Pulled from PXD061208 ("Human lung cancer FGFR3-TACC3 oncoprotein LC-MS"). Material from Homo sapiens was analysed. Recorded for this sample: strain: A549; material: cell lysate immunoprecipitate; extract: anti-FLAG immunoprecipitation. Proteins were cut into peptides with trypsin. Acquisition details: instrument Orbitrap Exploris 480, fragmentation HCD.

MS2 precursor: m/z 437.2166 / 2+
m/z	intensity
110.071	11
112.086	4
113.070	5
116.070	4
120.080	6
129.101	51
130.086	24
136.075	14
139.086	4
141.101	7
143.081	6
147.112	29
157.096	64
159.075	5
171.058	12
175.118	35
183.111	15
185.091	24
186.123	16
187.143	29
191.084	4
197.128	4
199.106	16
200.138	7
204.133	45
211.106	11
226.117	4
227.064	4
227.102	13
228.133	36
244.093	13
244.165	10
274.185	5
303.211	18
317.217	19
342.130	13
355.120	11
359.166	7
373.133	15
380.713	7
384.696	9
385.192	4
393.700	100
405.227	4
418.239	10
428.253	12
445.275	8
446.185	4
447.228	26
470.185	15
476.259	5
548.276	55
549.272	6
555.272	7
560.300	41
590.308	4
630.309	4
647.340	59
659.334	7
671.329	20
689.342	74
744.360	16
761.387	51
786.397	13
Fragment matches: 147.112 -> y1 | 204.133 -> y2 | 317.217 -> y3 | 445.275 -> y4 | 560.300 -> y5 | 689.342 -> y6 | 786.397 -> y7 | 393.700 -> y7++ | 185.091 -> b2 | 129.101 -> y1-H2O | 130.086 -> y1-NH3 | 186.123 -> y2-H2O | 671.329 -> y6-H2O | 384.696 -> y7-H2O++ | 385.192 -> y7-NH3++ | 157.096 -> a2 | 199.106 -> int. PE-CO | 227.102 -> int. PE | 244.093 -> int. DQ | 342.130 -> int. PED | 355.120 -> int. EDQ-H2O | 373.133 -> int. EDQ | 470.185 -> int. PEDQ
ID: SPEDQLGK
Confidence: confident, 99%
PTMs: none; Formula: C36H60N10O15; Precursor mass error: -6.1 ppm; Cleavages seen: 7 of 7; Source protein: Protein TASOR (TASOR, Q9UK61); Position in protein: 927-934; Species: Homo sapiens; Neutral mass: 872.419 Da